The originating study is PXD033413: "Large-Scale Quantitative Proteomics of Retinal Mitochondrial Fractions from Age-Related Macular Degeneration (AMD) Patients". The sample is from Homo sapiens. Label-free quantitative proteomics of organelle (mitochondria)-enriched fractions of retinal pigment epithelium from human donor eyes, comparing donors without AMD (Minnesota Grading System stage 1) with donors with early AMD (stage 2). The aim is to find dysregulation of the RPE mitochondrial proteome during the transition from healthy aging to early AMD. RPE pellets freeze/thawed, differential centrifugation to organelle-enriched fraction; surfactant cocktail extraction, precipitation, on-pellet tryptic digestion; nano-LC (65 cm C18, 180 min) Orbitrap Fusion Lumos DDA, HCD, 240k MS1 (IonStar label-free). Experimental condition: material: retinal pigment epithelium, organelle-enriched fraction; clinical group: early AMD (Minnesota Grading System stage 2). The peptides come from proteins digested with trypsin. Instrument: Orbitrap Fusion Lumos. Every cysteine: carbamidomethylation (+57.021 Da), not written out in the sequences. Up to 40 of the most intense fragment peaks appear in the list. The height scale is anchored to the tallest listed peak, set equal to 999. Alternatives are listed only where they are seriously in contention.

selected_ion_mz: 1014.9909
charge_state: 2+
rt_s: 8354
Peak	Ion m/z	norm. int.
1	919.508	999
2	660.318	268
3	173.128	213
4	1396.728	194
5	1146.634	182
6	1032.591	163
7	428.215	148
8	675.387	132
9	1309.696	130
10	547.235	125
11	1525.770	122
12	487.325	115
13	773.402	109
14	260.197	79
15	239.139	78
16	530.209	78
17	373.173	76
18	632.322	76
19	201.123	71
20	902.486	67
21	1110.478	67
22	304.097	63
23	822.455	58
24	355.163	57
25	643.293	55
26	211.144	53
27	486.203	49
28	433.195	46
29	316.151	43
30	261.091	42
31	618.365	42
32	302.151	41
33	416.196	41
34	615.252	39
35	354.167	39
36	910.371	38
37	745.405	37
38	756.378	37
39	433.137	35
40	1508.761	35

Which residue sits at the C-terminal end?
Residue: lysine (K).

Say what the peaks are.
{"173.128": "a2", "201.123": "b2", "211.144": "internal-LP", "260.197": "y2", "261.091": "internal-ME", "302.151": "internal-PFG", "304.097": "internal-DGM", "316.151": "b3", "355.163": "b4-H2O", "373.173": "b4", "416.196": "internal-GMNI", "433.137": "internal-DGME", "486.203": "b5-H2O", "487.325": "y4", "547.235": "internal-PFGMN", "618.365": "y5", "660.318": "internal-PFGMNI", "675.387": "y6", "822.455": "y7", "902.486": "y8-NH3", "919.508": "y8", "1032.591": "y9", "1110.478": "b10", "1146.634": "y10", "1309.696": "y11", "1396.728": "y12", "1525.770": "y13"}

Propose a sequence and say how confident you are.
SLDGMESYNLPFGMNIIK
Confidence in the match: 0.99

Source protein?
Solute carrier family 23 member 2 (SLC23A2, Q9UGH3), residues 594 to 611.

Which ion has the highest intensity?
The peak at m/z 919.508 is y8: the last 8 residues (PFGMNIIK), charge 1+.

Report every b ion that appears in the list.
b2, b3, b4 and b10.

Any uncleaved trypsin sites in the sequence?
None present.